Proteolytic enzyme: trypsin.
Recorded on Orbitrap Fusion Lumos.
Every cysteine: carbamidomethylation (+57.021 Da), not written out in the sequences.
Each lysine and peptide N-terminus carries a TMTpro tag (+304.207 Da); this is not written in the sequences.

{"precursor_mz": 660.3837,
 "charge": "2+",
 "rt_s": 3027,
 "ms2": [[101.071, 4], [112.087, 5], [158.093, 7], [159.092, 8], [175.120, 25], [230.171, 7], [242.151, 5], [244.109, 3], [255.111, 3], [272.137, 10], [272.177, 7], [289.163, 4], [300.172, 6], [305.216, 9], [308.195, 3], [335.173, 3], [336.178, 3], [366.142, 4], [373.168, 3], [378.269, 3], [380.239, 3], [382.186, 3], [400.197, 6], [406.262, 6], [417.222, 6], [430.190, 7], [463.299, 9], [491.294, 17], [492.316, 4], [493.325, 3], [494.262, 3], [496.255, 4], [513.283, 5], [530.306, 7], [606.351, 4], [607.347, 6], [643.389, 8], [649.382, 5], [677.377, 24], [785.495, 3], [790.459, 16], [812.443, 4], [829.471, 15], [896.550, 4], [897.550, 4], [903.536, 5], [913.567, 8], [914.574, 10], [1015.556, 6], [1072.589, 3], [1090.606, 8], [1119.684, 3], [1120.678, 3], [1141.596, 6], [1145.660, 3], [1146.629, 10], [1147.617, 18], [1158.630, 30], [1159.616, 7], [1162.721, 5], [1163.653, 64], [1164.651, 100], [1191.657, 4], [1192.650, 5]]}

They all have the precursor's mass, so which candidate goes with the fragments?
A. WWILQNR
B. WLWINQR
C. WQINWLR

Answer A: WWILQNR. Number of matched b and y ions: 10 for A, 8 for B and 4 for C.

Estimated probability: 99%
Assigned peaks: y1 = 175.120, b2 = 677.377, b1 = 491.294, b3 = 790.459, y6 = 829.471, y2-NH3 = 272.137, cleaved tag = 305.216, a1 = 463.299, imm. W = 159.092, y5 = 643.389, y1-NH3 = 158.093, y4 = 530.306, y3 = 417.222, y3-NH3 = 400.197, b4 = 903.536, y4-NH3 = 513.283, a2 = 649.382, imm. R-NH3 = 112.087, y2 = 289.163, imm. Q = 101.071, y6-NH3 = 812.443